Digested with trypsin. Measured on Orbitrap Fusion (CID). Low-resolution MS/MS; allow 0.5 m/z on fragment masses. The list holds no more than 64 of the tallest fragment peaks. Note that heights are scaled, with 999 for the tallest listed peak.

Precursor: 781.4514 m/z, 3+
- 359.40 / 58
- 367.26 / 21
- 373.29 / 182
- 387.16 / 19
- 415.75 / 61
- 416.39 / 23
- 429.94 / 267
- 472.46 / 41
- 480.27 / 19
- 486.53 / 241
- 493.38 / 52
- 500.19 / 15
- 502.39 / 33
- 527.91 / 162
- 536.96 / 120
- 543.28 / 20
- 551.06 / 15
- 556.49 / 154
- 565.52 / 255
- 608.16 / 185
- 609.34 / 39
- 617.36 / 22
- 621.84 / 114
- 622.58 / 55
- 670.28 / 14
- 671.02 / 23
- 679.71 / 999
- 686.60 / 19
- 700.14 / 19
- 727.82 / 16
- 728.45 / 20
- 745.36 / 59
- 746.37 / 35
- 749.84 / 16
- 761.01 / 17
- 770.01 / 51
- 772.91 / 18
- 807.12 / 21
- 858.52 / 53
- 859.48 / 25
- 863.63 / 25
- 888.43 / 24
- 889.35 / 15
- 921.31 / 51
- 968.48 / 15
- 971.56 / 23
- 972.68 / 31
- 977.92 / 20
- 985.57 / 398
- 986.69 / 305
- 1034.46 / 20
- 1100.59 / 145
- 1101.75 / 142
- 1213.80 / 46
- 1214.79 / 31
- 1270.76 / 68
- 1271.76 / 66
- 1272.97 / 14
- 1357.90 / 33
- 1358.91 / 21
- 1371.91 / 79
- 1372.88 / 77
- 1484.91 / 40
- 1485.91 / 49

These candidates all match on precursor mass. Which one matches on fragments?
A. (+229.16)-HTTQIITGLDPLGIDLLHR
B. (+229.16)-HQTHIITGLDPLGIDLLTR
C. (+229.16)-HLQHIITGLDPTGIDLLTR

Select C ((+229.16)-HLQHIITGLDPTGIDLLTR).

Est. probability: 0.99
Assignments: b10^2+ at 679.71, y9 at 985.57, y9 M+1 at 986.69, b5^2+ at 429.94, b8^2+ at 565.52, b6^2+ at 486.53, b4^2+ at 373.29, b7-18^2+ at 527.91, b8-18^2+ at 556.49, y10 at 1100.59, b7^2+ at 536.96, b9^2+ or y17^3+ at 621.84, y12 at 1270.76, y12 M+1 at 1271.76, b4 at 745.36, b5 at 858.52, y9^2+ at 493.38, y11 at 1213.80, y14 at 1484.91, b4 M+1 at 746.37, y4 at 502.39, b10 at 1357.90, y11 M+1 at 1214.79, b14^2+ at 863.63, b5 M+1 at 859.48, y8 at 888.43, b6 at 971.56, y5 at 617.36, b1 at 367.26, b10 M+1 at 1358.91, b13^2+ at 807.12, y8 M+1 at 889.35